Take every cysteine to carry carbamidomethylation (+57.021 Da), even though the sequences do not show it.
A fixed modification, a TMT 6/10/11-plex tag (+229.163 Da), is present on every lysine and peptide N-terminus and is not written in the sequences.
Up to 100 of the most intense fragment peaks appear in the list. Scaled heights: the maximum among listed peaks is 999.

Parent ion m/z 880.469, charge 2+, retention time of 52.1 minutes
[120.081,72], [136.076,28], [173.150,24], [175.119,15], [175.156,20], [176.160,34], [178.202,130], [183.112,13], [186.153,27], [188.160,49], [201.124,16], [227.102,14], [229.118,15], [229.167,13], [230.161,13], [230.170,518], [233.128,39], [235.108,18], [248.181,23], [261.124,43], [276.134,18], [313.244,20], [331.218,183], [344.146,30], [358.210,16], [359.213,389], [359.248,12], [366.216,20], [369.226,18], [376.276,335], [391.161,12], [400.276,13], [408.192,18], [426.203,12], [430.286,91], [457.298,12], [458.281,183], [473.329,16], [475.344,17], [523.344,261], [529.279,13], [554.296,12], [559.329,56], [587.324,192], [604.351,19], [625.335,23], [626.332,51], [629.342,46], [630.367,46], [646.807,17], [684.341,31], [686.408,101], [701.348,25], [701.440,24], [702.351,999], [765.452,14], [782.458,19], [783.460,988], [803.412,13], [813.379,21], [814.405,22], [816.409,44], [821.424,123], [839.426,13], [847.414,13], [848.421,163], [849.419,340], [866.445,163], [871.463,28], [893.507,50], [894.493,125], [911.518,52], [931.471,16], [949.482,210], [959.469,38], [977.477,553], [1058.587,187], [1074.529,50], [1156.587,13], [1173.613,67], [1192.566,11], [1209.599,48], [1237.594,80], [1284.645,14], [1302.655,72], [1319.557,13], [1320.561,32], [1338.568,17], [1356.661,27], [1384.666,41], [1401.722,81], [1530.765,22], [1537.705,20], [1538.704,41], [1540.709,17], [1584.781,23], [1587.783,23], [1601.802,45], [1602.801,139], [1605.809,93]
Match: EVEDFQPYFK - 99%
Theoretical neutral mass: 1758.9234 Da | Explained intensity: 79% | Backbone bonds with an ion: 9 of 9 | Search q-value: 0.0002
Fragment ions:
376.276 y1
523.344 y2
686.408 y3
783.460 y4
911.518 y5
1058.587 y6
1173.613 y7
1302.655 y8
1401.722 y9
359.213 b1
458.281 b2
587.324 b3
702.351 b4
849.419 b5
977.477 b6
1074.529 b7
1237.594 b8
1384.666 b9
359.248 y1-NH3
765.452 y4-H2O
894.493 y5-NH3
1156.587 y7-NH3
1284.645 y8-H2O
684.341 b4-H2O
959.469 b6-H2O
331.218 a1
430.286 a2
559.329 a3
821.424 a5
949.482 a6
1209.599 a8
1356.661 a9
871.463 precursor-H2O^2
201.124 internal VE-CO
229.118 internal VE
233.128 internal PY-CO
261.124 internal PY
276.134 internal FQ
344.146 internal VED
391.161 internal DFQ
408.192 internal PYF
120.081 imm F
136.076 imm Y
230.170 tag ion

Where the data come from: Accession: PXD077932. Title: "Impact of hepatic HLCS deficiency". The biological material was derived from Mus musculus. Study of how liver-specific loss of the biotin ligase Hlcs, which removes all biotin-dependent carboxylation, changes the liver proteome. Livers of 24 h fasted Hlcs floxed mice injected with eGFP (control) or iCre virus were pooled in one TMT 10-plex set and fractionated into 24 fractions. Conditions of this sample: run type: fraction series; material: liver; genotype: Hlcs floxed; time: 24 h fasted; tmt mix: eGFP-injected control and iCre-injected Hlcs liver knockout; fraction: 2. Proteins were subjected to digestion with trypsin. Tandem mass spectra were obtained on Orbitrap Fusion Lumos by means of HCD fragmentation.